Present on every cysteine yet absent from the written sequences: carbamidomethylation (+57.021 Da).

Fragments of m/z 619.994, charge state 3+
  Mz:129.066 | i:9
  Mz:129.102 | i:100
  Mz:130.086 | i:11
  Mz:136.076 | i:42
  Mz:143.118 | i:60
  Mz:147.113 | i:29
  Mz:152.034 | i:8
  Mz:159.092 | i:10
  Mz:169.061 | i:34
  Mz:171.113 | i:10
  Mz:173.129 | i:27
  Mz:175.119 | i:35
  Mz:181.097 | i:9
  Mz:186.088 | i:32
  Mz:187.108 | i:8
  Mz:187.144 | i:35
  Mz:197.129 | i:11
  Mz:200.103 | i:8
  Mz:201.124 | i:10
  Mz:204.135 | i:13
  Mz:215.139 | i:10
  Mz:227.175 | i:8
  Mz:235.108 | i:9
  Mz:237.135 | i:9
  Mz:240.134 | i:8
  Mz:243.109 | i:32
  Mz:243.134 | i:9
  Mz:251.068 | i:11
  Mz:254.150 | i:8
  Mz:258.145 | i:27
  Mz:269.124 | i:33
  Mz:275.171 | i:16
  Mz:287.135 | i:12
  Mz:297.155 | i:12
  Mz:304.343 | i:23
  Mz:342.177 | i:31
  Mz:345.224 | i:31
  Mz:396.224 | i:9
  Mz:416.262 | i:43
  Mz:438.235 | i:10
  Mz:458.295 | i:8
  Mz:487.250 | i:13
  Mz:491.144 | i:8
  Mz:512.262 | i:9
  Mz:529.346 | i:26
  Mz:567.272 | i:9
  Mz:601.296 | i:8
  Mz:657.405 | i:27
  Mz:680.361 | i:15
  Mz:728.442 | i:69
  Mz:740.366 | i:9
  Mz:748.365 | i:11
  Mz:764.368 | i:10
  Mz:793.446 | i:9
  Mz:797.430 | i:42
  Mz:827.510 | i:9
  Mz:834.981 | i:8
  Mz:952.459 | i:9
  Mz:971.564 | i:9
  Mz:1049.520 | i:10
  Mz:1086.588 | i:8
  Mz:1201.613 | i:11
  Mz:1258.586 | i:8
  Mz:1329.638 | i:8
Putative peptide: GQTISAVDDGSVAQIAGLR (0.99)
Monoisotopic mass: 1856.9592 Da
Intensity explained: 36%
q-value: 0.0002
Precursor neutral mass: 1856.960 Da
Order taken from the database: G1-Q2, I4-S5, A6-V7, G10-S11, G17-L18
Peaks accounted for:
- 175.119: y1
- 345.224: y3
- 416.262: y4
- 529.346: y5
- 657.405: y6
- 728.442: y7
- 827.510: y8
- 971.564: y10
- 1086.588: y11
- 1201.613: y12
- 186.088: b2
- 287.135: b3
- 487.250: b5
- 1329.638: b14
- 169.061: b2-NH3
- 269.124: b3-H2O
- 240.134: int. SAV-H2O
- 258.145: int. SAV

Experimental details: The enzyme used for digestion was trypsin. For these measurements the instrument was Q Exactive.